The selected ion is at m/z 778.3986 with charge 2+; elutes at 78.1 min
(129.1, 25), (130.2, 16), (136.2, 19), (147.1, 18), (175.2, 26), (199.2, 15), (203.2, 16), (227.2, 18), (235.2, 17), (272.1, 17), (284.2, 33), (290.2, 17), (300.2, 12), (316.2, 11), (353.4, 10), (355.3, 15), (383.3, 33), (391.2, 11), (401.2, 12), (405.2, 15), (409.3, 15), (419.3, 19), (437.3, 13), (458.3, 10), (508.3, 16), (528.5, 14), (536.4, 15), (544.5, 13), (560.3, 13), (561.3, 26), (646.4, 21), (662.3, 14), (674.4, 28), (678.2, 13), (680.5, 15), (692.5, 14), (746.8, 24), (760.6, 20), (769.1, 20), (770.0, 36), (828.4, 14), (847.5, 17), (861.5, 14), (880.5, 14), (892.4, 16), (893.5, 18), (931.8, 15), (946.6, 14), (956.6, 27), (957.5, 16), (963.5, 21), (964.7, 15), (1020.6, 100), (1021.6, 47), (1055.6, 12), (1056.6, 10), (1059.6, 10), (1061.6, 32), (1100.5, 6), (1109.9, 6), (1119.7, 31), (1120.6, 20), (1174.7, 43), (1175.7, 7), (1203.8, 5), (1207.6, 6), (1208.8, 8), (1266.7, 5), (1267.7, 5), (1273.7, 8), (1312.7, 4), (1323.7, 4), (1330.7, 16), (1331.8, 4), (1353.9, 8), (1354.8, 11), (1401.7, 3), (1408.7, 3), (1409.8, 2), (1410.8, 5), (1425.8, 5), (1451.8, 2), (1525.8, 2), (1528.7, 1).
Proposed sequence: MASFVGAM[Oxidation]AISDLVK
Match probability: 99%
PTMs: oxidation on M8
Molecular formula: C68H114N16O21S2
Calculated monoisotopic mass: 1554.7786 Da
Precursor error: +2.6 ppm
Matched intensity: 41%
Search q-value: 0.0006
Protein: T-complex protein 1 subunit beta (CCT2, Q940P8)
Residues: 21-35
Taxon: Arabidopsis thaliana
Order taken from the database: M1-A2, M8-A9, S11-V14
Fragment matches: y1 = 147.1, y5 = 561.3, y6 = 674.4, y8 = 892.4, y9 = 963.5, y10 = 1020.6, y11 = 1119.7, y11++ = 560.3, y12 = 1266.7, y13 = 1353.9, b2 = 203.2, b3 = 290.2, b4 = 437.3, b5 = 536.4, y1-H2O = 129.1, b3-H2O = 272.1, b4-H2O = 419.3, b7-H2O = 646.4, a2 = 175.2, a4 = 409.3, a5 = 508.3, y9 isotope = 964.7, y10 isotope = 1021.6, y11 isotope = 1120.6, y12 isotope = 1267.7

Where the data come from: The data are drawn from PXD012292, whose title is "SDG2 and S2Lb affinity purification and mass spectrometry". Sample source (organism): Arabidopsis thaliana. Sample conditions: material: seedlings; time: 10 days old. The protease used was trypsin. The peptides were measured on Orbitrap Fusion. Expect fragment mass errors of up to 0.5 m/z.